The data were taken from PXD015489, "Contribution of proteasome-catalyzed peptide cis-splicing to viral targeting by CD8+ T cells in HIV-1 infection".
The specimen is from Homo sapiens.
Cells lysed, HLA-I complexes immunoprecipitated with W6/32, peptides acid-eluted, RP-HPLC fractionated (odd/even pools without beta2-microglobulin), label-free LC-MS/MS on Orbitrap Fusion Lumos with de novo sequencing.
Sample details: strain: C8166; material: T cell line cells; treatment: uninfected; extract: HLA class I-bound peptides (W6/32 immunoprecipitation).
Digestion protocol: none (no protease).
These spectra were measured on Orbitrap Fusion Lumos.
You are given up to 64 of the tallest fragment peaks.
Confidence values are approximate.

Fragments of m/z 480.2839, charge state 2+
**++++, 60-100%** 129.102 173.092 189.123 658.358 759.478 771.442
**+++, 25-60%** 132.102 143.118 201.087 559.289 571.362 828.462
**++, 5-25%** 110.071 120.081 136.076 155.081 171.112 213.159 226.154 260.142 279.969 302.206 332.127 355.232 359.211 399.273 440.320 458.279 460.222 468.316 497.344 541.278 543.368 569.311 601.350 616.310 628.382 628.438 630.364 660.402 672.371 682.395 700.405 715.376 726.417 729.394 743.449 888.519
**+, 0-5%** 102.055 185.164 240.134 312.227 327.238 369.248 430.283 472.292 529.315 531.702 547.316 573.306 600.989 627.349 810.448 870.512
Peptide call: AEMKVVLGL
Reliability: near certain
Modifications: none
Chemical formula: C43H78N10O12S
Calculated monoisotopic mass: 958.5521 Da
Precursor error: +1.2 ppm
Explained intensity: 65%
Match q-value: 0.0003
Taxon: Homo sapiens
Peaks accounted for:
132.102	y1
189.123	y2
302.206	y3
628.438	y6
759.478	y7
888.519	y8
201.087	b2
332.127	b3
460.222	b4
559.289	b5
658.358	b6
771.442	b7
828.462	b8
171.112	y2-H2O
870.512	y8-H2O
541.278	b5-H2O
810.448	b8-H2O
173.092	a2
630.364	a6
743.449	a7
185.164	VL-CO internal
213.159	VL internal
260.142	MK internal
312.227	VVL internal
327.238	KVV internal
359.211	MKV internal
369.248	VVLG internal
440.320	KVVL internal
458.279	MKVV internal
102.055	imm(E)